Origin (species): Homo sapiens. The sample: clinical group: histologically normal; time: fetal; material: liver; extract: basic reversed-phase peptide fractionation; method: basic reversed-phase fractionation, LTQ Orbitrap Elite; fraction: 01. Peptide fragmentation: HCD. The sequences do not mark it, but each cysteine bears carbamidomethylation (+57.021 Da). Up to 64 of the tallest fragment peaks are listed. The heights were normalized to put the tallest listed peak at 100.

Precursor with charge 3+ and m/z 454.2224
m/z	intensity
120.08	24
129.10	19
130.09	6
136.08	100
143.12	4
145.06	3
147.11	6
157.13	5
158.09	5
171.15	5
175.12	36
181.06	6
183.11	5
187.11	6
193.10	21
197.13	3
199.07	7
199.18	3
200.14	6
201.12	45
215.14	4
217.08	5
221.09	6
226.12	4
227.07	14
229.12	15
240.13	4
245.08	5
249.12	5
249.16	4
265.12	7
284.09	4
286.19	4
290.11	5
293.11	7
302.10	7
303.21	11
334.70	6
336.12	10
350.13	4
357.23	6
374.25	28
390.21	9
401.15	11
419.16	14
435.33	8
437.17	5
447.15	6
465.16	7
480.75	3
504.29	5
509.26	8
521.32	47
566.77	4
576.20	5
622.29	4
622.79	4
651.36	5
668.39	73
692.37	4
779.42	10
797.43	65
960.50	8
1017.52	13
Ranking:
* VEDGYEFFAKR (99%)
Elemental formula: C63H89N15O19 | Theoretical neutral mass: 1359.6459 Da | Precursor mass error: -0.4 ppm | Intensity explained: 80% | Bond coverage: 9 of 10 | Neutral mass: 1359.645 Da | Residues the ladder does not order: V1-E2
Fragment annotation: 120.08 -> Imm-F | 136.08 -> Imm-Y | 158.09 -> y1-NH3 | 175.12 -> y1 | 193.10 -> GY-CO internal | 200.14 -> AK internal | 201.12 -> a2 | 217.08 -> ED-CO internal | 221.09 -> GY internal | 227.07 -> ED-H2O internal | 229.12 -> b2 | 245.08 -> ED internal | 265.12 -> YE-CO internal | 284.09 -> EDG-H2O internal | 286.19 -> y2-NH3 | 293.11 -> YE internal | 302.10 -> EDG internal | 303.21 -> y2 | 334.70 -> y5 2+ | 336.12 -> DGY internal | 350.13 -> GYE internal | 357.23 -> y3-NH3 | 374.25 -> y3 | 390.21 -> y6-H2O 2+ | 465.16 -> EDGY internal | 480.75 -> y7 2+ | 504.29 -> y4-NH3 | 509.26 -> y8 2+ | 521.32 -> y4 | 566.77 -> y9 2+ | 622.29 -> y10-H2O 2+ | 622.79 -> y10-H2O 2+ iso1 | 651.36 -> y5-NH3 | 668.39 -> y5 | 779.42 -> y6-H2O | 797.43 -> y6 | 960.50 -> y7 | 1017.52 -> y8